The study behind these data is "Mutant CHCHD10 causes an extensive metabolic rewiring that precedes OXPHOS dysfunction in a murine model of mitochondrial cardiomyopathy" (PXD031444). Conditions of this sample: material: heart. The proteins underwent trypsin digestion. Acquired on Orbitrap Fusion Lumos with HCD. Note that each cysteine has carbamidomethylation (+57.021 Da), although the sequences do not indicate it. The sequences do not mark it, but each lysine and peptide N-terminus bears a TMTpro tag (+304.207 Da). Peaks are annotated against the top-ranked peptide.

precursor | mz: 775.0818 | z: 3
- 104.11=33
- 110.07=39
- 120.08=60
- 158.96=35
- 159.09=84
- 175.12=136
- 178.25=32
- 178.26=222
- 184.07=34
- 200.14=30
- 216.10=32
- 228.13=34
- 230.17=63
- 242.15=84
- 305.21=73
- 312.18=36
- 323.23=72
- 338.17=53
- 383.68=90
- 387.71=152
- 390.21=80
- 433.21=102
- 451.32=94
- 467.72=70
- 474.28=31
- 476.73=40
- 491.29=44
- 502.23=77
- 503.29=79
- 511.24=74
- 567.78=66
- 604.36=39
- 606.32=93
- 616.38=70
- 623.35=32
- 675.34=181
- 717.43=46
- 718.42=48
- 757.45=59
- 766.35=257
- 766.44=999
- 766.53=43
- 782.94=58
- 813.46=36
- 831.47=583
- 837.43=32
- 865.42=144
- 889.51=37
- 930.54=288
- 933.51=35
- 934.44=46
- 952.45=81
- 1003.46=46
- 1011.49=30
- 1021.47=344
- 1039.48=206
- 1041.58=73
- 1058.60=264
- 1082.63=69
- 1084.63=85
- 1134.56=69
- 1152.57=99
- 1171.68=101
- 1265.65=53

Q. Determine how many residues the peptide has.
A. Its length is 19 residues.

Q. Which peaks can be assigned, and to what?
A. 175.12 [y1 +R], 390.21 [y4 +GSA], 503.29 [y5 +I], 616.38 [y6 +I], 717.43 [y7 +T], 831.47 [y9 +GG], 930.54 [y10 +V], 1058.60 [y11 +Q], 1171.68 [y12 +L], 491.29 [b1 +W], 606.32 [b2 +D], 766.35 [b3 +C], 865.42 [b4 +V], 952.45 [b5 +S], 1039.48 [b6 +S], 1152.57 [b7 +I], 1265.65 [b8 +L], 813.46 [y9-H2O], 1041.58 [y11-NH3], 934.44 [b5-H2O], 1021.47 [b6-H2O], 1134.56 [b7-H2O], 837.43 [a4], 1011.49 [a6], 200.14 [int(QV-CO)], 216.10 [int(GGT)], 228.13 [int(QV)], 242.15 [int(LQ)], 159.09 [imm. W], 305.21 [whole tag]

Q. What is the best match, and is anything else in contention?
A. WDCVSSILQVGGTIIGSAR, highly likely, 90%

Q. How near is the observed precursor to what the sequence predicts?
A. Calculated m/z: 775.0848; error: -3.9 ppm.

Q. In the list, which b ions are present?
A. b1, b2, b3, b4, b5, b6, b7 and b8.